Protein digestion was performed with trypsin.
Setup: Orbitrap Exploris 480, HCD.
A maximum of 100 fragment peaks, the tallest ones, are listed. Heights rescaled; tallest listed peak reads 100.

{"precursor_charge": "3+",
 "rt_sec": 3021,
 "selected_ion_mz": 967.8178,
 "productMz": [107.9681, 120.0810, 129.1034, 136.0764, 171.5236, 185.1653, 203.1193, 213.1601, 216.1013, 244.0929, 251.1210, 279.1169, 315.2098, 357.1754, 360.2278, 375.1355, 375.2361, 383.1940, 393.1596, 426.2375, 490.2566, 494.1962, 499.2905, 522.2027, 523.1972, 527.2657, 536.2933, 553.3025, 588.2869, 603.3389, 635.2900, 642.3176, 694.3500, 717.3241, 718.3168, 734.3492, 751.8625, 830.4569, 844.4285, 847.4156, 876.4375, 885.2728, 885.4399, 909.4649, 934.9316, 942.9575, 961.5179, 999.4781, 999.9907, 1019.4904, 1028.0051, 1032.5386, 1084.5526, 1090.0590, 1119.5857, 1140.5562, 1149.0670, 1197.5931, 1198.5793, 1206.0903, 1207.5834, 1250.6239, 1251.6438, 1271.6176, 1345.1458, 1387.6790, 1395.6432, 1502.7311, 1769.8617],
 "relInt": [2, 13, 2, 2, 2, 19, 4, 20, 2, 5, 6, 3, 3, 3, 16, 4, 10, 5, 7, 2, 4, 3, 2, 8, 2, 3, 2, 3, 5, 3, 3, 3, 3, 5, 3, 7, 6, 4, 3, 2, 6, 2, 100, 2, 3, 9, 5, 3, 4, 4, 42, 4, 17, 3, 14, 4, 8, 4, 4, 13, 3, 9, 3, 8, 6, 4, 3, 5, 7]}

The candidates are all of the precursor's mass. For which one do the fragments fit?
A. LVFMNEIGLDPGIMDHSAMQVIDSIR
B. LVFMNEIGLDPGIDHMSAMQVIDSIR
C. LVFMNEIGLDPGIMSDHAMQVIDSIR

Selected: B, LVFMNEIGLDPGIDHMSAMQVIDSIR. b and y ions matched to peaks: 22 for A, 25 for B and 21 for C.

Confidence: 0.99
Ions assigned: 375.2361 y3, 490.2566 y4, 603.3389 y5, 830.4569 y7, 961.5179 y8, 1032.5386 y9, 1119.5857 y10, 1250.6239 y11, 1387.6790 y12, 694.3500 y12++, 1502.7311 y13, 751.8625 y13++, 1769.8617 y16, 885.4399 y16++, 942.9575 y17++, 999.4781 y18++, 1028.0051 y19++, 1084.5526 y20++, 1149.0670 y21++, 1206.0903 y22++, 1271.6176 y23++, 1345.1458 y24++, 213.1601 b2, 360.2278 b3, 734.3492 b6, 876.4375 y16-H2O++, 1019.4904 y19-NH3++, 1140.5562 y21-NH3++, 588.2869 b5-NH3, 717.3241 b6-NH3, 1197.5931 b22-H2O++, 185.1653 a2, 244.0929 int NE, 251.1210 int FM-CO, 279.1169 int FM, 357.1754 int NEI, 375.1355 int MNE, 383.1940 int GLDP, 393.1596 int FMN, 522.2027 int FMNE, 120.0810 immonium F